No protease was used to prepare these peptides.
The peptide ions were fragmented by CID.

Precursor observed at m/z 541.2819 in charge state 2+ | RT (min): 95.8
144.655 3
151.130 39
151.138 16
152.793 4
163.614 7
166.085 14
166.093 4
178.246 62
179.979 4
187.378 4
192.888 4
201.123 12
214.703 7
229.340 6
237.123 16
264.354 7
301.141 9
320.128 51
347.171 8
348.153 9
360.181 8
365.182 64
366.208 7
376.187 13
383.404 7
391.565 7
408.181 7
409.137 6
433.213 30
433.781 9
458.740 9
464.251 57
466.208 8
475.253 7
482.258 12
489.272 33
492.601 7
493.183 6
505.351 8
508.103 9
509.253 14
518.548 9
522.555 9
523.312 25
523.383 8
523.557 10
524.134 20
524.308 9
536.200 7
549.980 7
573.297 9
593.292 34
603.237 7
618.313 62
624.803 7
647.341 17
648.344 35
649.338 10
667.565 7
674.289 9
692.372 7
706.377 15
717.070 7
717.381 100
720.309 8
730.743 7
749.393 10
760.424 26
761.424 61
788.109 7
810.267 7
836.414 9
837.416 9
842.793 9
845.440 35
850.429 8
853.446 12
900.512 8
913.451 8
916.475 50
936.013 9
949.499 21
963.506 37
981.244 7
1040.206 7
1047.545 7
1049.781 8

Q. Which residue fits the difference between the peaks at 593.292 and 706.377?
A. A difference of 113.085 is observed; it matches leucine or isoleucine (L/I), residue mass 113.084.

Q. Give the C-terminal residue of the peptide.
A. F, phenylalanine.

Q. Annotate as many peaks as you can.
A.
* 166.085 = y(1)+ +F
* 237.123 = y(2)+ +A
* 365.182 = y(3)+ +Q
* 464.251 = y(4)+ +V
* 593.292 = y(5)+ +E
* 706.377 = y(6)+ +I
* 853.446 = y(7)+ +F
* 376.187 = b(3)+ +DLF
* 489.272 = b(4)+ +I
* 618.313 = b(5)+ +E
* 717.381 = b(6)+ +V
* 845.440 = b(7)+ +Q
* 916.475 = b(8)+ +A
* 347.171 = y(3)-H2O+
* 348.153 = y(3)-NH3+
* 836.414 = y(7)-NH3+
* 949.499 = y(8)-NH3+
* 201.123 = a(2)+
* 837.416 = y(7)-NH3+ iso1

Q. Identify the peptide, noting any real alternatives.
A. DLFIEVQAF, secure, 99%

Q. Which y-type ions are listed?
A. y1, y2, y3, y4, y5, y6 and y7.

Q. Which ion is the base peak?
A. The peak at m/z 717.381 comes from b(6)+, that is, the first 6 residues (DLFIEV), charge 1+.